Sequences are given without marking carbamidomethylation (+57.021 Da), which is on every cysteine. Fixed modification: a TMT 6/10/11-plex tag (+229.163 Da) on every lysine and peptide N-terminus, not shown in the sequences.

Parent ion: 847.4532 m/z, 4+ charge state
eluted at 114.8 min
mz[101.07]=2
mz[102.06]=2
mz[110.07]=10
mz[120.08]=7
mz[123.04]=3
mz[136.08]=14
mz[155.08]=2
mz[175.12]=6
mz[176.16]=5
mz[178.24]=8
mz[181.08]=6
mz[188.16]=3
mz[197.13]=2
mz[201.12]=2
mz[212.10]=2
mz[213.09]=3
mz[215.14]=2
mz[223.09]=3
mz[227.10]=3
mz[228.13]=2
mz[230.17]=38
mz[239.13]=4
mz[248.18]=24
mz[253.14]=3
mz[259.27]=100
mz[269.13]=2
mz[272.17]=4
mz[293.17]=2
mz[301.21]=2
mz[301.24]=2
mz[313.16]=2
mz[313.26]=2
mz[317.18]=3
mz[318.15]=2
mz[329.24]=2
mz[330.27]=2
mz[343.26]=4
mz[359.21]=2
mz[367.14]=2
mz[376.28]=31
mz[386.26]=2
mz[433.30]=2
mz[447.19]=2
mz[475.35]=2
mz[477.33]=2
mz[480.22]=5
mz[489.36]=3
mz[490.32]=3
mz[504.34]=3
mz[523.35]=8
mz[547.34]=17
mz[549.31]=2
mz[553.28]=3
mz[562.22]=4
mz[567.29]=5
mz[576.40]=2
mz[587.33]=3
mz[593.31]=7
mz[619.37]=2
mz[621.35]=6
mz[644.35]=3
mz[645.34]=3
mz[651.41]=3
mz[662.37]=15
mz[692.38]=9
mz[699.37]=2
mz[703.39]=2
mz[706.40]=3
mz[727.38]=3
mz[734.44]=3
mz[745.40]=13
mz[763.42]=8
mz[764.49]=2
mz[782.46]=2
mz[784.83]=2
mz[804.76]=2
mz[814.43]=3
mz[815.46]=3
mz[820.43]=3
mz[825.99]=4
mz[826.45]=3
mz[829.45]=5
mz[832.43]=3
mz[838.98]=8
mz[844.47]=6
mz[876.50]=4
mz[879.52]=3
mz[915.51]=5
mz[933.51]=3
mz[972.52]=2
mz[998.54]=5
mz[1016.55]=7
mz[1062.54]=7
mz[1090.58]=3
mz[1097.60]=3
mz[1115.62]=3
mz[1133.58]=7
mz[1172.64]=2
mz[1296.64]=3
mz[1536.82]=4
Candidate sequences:
- VEEGTVATVGQTIITFDAPGYEDLQFK - high
Precursor error: +4.1 ppm
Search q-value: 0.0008
Protein: Dihydrolipoyllysine-residue acetyltransferase component of pyruvate dehydrogenase complex (pdhC, P21883)
Position in protein: 61-87
Measured neutral mass: 3385.784 Da
Residues whose order the peaks leave open: Q11-E22
Interpreted peaks: 376.28 [y1], 523.35 [y2], 651.41 [y3], 764.49 [y4], 879.52 [y5], 329.24 [b1], 587.33 [b3], 644.35 [b4], 745.40 [b5], 844.47 [b6], 915.51 [b7], 1016.55 [b8], 1115.62 [b9], 1172.64 [b10], 727.38 [b5-H2O], 826.45 [b6-H2O], 998.54 [b8-H2O], 1097.60 [b9-H2O], 301.24 [a1], 318.15 [internal PGY], 447.19 [internal PGYE], 562.22 [internal PGYED], 101.07 [Imm-Q], 102.06 [Imm-E], 120.08 [Imm-F], 136.08 [Imm-Y], 230.17 [cleaved tag]

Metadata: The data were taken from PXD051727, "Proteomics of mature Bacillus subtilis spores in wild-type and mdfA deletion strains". Species: Bacillus subtilis PY79. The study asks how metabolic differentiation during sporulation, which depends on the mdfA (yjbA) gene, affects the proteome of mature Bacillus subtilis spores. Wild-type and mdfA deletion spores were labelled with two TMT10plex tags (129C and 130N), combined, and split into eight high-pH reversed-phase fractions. Sample conditions: strain: PY79; material: mature spores; extract: high pH reversed-phase peptide fraction; fraction: 4. Proteolytic enzyme: trypsin. Analysis was carried out on Orbitrap Fusion.